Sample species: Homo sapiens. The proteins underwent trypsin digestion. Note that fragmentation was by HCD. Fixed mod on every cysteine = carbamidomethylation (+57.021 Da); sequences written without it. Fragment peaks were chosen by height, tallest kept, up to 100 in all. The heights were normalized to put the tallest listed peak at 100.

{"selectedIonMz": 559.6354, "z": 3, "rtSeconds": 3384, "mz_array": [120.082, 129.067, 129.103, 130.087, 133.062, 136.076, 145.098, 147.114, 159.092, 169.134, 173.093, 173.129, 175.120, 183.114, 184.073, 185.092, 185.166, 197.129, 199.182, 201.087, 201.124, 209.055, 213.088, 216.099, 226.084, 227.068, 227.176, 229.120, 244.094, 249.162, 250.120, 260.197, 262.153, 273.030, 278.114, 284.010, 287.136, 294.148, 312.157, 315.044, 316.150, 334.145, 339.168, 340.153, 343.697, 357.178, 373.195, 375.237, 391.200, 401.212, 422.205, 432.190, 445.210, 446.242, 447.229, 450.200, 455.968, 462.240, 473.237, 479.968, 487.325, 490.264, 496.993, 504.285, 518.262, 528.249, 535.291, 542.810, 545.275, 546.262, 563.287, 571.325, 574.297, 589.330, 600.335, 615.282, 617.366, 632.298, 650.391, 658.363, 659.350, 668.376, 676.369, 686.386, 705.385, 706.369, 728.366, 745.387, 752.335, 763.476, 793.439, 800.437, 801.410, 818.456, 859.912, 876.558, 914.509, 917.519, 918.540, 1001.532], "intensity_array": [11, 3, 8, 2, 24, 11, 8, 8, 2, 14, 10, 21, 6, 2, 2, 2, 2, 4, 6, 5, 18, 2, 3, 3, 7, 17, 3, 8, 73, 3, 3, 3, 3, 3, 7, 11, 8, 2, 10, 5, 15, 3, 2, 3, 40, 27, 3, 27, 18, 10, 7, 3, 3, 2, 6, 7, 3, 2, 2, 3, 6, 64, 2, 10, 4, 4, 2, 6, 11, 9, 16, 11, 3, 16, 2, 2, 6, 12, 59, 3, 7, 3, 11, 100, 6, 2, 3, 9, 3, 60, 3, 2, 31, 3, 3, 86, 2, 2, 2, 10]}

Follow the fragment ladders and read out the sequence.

The neutral mass calculated from the precursor m/z 559.6354 and charge 3+ is 1675.884 Da.

y series from the C-terminal end, starting value H2O + H+ (19.018):
y1 175.120: +156.102 = R
y2 262.153: +87.033 = S
y3 375.237: +113.084 = L/I
y4 490.264: +115.027 = D
y5 589.330: +99.066 = V
y6 686.386: +97.056 = P
y7 801.410: +115.024 = D
y9 1001.532: +200.122 = possibly L/I + S, or T + V (order not shown)
Last y ion to MH+: 675.36 = a gap, left open

Starting from a proton (1.007), the b series reads from the N-terminus:
b2 173.093: +172.086 = possibly A + T (order not shown)
b3 287.136: +114.043 = N
b4 450.200: +163.064 = Y
b5 563.287: +113.087 = L/I
b6 676.369: +113.082 = L/I

The steps fix [gap 172.086]NYLL[gap 200.122]DPVDLSR, where a mass stands for residues that they leave open. L stands for leucine or isoleucine, which have the same mass.

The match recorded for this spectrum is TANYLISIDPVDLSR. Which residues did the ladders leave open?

172.086: TA, 172.085 by calculation
200.122: SI, 200.116 by calculation
The peptide's calculated mass is 1675.878 Da.

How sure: 0.99
Labelled peaks: 136.076 = immonium Y | 145.098 = a2 | 173.093 = b2 | 175.120 = y1 | 262.153 = y2 | 287.136 = b3 | 312.157 = internal DPV | 316.150 = internal SID | 343.697 = y6++ | 375.237 = y3 | 391.200 = internal NYL | 401.212 = y7++ | 422.205 = a4 | 432.190 = b4-H2O | 450.200 = b4 | 462.240 = internal ANYL | 473.237 = y4-NH3 | 490.264 = y4 | 504.285 = internal NYLI | 535.291 = a5 | 545.275 = b5-H2O | 546.262 = b5-NH3 | 563.287 = b5 | 571.325 = y5-H2O | 589.330 = y5 | 658.363 = b6-H2O | 659.350 = b6-NH3 | 668.376 = y6-H2O | 676.369 = b6 | 686.386 = y6 | 745.387 = b7-H2O | 801.410 = y7 | 1001.532 = y9